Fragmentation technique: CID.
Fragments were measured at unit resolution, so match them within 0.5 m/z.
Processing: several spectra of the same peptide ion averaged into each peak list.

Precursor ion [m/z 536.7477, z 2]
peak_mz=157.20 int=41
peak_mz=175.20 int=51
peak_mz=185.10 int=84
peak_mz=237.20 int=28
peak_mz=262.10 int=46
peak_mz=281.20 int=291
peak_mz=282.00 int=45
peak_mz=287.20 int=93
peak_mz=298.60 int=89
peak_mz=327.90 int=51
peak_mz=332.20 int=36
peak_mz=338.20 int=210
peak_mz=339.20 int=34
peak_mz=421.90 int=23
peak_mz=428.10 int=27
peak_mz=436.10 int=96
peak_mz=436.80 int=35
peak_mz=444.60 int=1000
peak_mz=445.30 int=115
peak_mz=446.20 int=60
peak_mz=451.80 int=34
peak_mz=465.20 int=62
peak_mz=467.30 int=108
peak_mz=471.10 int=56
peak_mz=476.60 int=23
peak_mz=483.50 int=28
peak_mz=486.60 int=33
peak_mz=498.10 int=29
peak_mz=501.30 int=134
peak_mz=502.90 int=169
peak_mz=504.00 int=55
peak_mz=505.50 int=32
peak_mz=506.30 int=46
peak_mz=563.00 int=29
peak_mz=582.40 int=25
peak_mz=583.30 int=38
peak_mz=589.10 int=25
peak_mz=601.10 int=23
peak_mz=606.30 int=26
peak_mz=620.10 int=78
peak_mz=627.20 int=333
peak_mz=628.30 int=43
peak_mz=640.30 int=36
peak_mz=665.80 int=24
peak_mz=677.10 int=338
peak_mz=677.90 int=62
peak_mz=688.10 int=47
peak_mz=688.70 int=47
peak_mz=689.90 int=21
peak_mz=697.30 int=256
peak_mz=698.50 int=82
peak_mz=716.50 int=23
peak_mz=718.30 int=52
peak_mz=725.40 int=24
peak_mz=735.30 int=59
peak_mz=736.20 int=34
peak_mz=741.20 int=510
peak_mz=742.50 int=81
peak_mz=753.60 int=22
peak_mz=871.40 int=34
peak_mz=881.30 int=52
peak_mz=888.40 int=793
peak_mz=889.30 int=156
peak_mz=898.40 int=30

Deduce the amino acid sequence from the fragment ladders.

The 2+ precursor ion, m/z 536.7477, has neutral mass 1071.481 Da.

Beginning at water plus a proton (19.018), read the y ions from the C-terminus:
y1 175.20: +156.18 = R
y2 338.20: +163.00 = Y
y3 467.30: +129.10 = E
y ion 627.20: +159.90 = maybe C + G; order not shown
y ion 741.20: +114.00 = N
y ion 888.40: +147.20 = F
Step from the final y ion to the whole peptide (MH+): 184.09 = maybe A + L/I, or P + S; order not shown

b fragments, read from the N-terminus, starting with one proton (1.007):
b2 185.10: +184.09 = maybe A + L/I, or P + S; order not shown
b3 332.20: +147.10 = F
b5 606.30: +274.10 = a mass that would fit H + H
b6 735.30: +129.00 = E
b7 898.40: +163.10 = Y
The whole peptide (MH+ - H2O) lies 156.08 above the last b ion, matching R

Reading, N- to C-terminus: [184.09 Da]FN[159.90 Da]EYR (unresolved stretches are given as masses).

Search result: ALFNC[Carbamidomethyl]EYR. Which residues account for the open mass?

- AL: calculated 184.121, observed 184.09
- C[Carbamidomethyl]: calculated 160.031, observed 159.90
Its calculated mass is 1071.481 Da, and the precursor gives 1071.481.

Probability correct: 99%
Peak assignments: y1 175.20, b2 185.10, b3 332.20, y2 338.20, y6++ 444.60, y3 467.30, y7++ 501.30, b5 606.30, y4 627.20, y4 M+1 628.30, b6-NH3 718.30, b6 735.30, b6 M+1 736.20, y5 741.20, y6-NH3 871.40, b7-NH3 881.30, y6 888.40, y6 M+1 889.30, b7 898.40